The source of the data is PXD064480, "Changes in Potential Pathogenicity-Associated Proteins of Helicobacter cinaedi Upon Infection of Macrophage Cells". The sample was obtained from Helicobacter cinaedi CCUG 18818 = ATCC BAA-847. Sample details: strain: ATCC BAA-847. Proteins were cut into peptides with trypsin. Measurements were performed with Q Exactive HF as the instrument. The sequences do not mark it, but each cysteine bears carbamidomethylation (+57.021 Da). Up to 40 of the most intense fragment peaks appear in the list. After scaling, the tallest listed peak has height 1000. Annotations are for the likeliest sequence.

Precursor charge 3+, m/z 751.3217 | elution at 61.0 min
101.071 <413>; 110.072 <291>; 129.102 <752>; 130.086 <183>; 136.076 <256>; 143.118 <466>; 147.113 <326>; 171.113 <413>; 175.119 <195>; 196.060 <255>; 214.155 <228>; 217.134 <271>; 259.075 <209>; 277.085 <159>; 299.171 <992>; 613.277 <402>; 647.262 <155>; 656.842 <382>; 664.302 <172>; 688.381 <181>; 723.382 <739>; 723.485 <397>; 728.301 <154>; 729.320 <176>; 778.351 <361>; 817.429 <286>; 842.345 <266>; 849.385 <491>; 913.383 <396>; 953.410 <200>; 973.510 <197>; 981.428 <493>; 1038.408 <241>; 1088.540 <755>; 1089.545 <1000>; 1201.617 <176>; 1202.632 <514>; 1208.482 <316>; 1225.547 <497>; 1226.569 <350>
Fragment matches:
- y1 +R, 175.119
- y5, 728.301
- y6 +N, 842.345
- y7 +A, 913.383
- b9, 1038.408
- y5-CH4SO, 664.302
- y6-CH4SO, 778.351
- y7-CH4SO, 849.385
- b11-H2O, 1208.482
- imm. H, 110.072
- imm. Y, 136.076
Candidate sequences:
1. AYEHTASYDSTIANYM[+15.9949]NER: 0.90
Modified residues: oxidation on M16 | Chemical formula: C95H138N26O36S | Calculated mass: 2250.9488 Da | Error: -2.4 ppm | Matched intensity: 21% | Bonds covered: 5 of 18 | Protein: Bifunctional purine biosynthesis protein PurH (purH, A0AAI8QHP0)